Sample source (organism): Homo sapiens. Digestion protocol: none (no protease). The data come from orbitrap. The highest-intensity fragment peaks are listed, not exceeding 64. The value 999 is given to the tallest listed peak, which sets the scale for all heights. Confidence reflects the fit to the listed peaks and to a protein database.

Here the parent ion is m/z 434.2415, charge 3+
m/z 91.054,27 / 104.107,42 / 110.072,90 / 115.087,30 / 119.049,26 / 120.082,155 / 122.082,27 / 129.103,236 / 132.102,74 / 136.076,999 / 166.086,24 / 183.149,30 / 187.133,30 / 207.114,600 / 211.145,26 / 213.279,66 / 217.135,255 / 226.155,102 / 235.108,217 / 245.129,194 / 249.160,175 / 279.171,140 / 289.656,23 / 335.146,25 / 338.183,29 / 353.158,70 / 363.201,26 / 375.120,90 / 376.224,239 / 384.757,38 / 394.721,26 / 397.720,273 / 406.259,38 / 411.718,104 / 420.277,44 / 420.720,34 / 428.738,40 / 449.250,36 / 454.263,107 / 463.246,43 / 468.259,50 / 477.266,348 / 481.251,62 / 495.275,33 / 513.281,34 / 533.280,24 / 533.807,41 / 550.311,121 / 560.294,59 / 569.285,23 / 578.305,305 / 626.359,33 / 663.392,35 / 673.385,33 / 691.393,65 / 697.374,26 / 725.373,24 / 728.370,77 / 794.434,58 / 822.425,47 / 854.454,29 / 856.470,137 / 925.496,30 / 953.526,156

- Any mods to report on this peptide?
  Negative.

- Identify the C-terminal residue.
  L/I (leucine or isoleucine).

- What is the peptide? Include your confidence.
  AYLPKNTHPFL (high, 99%)

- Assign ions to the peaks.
  132.102 is y(1); 279.171 is y(2); 376.224 is y(3); 513.281 is y(4); 728.370 is y(6); 856.470 is y(7); 428.738 is y(7)²⁺; 953.526 is y(8); 477.266 is y(8)²⁺; 533.807 is y(9)²⁺; 235.108 is b(2); 394.721 is b(7)²⁺; 925.496 is b(8); 463.246 is b(8)²⁺; 495.275 is y(4)-H2O; 468.259 is y(8)-H2O²⁺; 207.114 is a(2); 183.149 is internal LP-CO; 211.145 is internal LP; 217.135 is internal PF-CO; 226.155 is internal PK; 245.129 is internal PF; 335.146 is internal NTH-H2O; 353.158 is internal NTH; 481.251 is internal KNTH; 578.305 is internal PKNTH; 110.072 is Imm-H; 120.082 is Imm-F; 136.076 is Imm-Y